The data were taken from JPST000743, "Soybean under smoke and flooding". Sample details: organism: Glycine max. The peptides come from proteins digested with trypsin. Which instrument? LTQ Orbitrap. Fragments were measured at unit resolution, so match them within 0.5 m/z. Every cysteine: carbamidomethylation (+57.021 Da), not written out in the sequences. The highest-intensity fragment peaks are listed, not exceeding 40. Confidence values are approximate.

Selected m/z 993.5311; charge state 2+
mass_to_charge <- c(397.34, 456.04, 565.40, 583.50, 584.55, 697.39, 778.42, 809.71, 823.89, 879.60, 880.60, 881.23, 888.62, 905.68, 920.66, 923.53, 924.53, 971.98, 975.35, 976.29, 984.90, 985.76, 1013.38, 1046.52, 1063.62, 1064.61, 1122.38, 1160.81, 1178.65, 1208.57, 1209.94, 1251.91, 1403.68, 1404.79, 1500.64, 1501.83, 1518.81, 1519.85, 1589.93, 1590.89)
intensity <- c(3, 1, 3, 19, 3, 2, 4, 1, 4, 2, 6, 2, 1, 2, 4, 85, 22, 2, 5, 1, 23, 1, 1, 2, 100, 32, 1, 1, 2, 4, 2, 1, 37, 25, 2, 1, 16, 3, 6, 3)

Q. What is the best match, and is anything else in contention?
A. {"LILKDPQDPSTPNAVSYK": "high"}

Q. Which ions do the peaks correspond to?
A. y10 (1063.62), b8 (923.53), y13 (1403.68), y10 isotope (1064.61), y13 isotope (1404.79), parent-H2O++ (984.90), b8 isotope (924.53), b5 (583.50), y14 (1518.81), y16++ (880.60), b15 (1589.93), y15++ (823.89), y7 (778.42), b17++ (920.66), b11 (1208.57), y14 isotope (1519.85), b5 isotope (584.55), b15 isotope (1590.89), y3 (397.34), b5-H2O (565.40), b8-H2O (905.68), y11 (1178.65), y10-NH3 (1046.52), y8 (879.60)